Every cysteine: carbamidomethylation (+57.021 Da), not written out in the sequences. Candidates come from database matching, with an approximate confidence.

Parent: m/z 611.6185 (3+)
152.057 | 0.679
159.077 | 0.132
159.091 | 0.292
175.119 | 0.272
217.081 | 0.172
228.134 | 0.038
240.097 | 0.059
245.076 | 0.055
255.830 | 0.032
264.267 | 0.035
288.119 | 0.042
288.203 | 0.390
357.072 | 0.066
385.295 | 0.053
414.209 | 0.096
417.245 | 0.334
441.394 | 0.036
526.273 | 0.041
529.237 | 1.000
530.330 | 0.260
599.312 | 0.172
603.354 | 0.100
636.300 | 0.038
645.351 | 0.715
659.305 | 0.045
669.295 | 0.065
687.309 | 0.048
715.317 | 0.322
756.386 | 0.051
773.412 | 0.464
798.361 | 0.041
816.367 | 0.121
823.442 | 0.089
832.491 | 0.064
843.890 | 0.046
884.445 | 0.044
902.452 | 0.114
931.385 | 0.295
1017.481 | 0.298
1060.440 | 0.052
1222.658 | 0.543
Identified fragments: y1 +R 175.119; y2 +L 288.203; y3 +E 417.245; y4 +L 530.330; y5 +D 645.351; y6 +Q 773.412; y7 +Q(deam) 902.452; y8 +D 1017.481; b4 414.209; b5 +D 529.237; b6 +W 715.317; b7 +T 816.367; b8 +D 931.385; b9 +Q(deam) 1060.440; y6-NH3 756.386; y7-H2O 884.445; b7-H2O 798.361; TD internal 217.081; DQ(deam) internal 245.076; Imm-W 159.091
Best candidate: REGADWTDQ(deam)QDLELR [99%]
Monoisotopic mass: 1831.8337 Da | Intensity explained: 69% | Cleavages seen: 11 of 14 | Taxon: Caenorhabditis elegans | Measured neutral mass: 1831.834 Da | Order not shown by the fragments: R1-A4

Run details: The sample derives from Caenorhabditis elegans. The sample: material: whole worm lysate, RNA bait pulldown; time: gravid adult; medium: NGM plates with E. coli HB101. Digestion was done with trypsin. MS instrument: Q Exactive. Multiply charged fragments may be listed at their singly charged m/z, since the data were charge-deconvoluted.